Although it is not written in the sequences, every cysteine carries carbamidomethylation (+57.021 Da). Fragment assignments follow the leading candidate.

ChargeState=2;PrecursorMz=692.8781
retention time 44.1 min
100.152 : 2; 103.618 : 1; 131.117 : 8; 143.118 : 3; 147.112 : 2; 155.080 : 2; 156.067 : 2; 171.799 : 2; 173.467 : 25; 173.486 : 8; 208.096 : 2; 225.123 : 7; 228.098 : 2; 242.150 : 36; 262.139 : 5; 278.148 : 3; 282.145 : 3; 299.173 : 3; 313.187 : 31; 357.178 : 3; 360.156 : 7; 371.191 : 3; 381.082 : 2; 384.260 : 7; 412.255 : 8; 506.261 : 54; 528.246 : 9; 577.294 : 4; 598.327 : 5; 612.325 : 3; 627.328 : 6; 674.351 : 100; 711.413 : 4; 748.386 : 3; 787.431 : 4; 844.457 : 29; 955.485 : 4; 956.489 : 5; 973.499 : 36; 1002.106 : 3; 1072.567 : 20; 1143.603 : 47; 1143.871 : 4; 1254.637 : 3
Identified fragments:
m/z 147.112: y1 +K
m/z 262.139: y2 +D
m/z 506.261: y4 +PF
m/z 577.294: y5 +A
m/z 674.351: y6 +P
m/z 787.431: y7 +I
m/z 844.457: y8 +G
m/z 973.499: y9 +E
m/z 1072.567: y10 +V
m/z 1143.603: y11 +A
m/z 242.150: b2 +LQ
m/z 313.187: b3 +A
m/z 412.255: b4 +V
m/z 955.485: y9-H2O
m/z 1254.637: y12-NH3
m/z 627.328: y12-H2O++
m/z 225.123: b2-NH3
m/z 384.260: a4
m/z 299.173: internal QAV
m/z 357.178: internal AVEG
m/z 360.156: internal PFD
m/z 528.246: internal PAPFD
Potential peptides:
- LQAVEGIPAPFDK, confident, 99%
Precursor error: +1.3 ppm; Matched intensity: 81%; Bond coverage: 10 of 12; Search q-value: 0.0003; Measured neutral mass: 1383.742 Da; Order taken from the database: L1-Q2, P10-F11

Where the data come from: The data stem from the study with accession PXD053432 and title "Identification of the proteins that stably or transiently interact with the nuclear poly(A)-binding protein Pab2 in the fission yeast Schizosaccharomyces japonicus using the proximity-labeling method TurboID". The biological material was derived from Schizosaccharomyces japonicus. Enzyme used for proteolysis: trypsin. The spectra come from Orbitrap Fusion, and fragmentation was by HCD.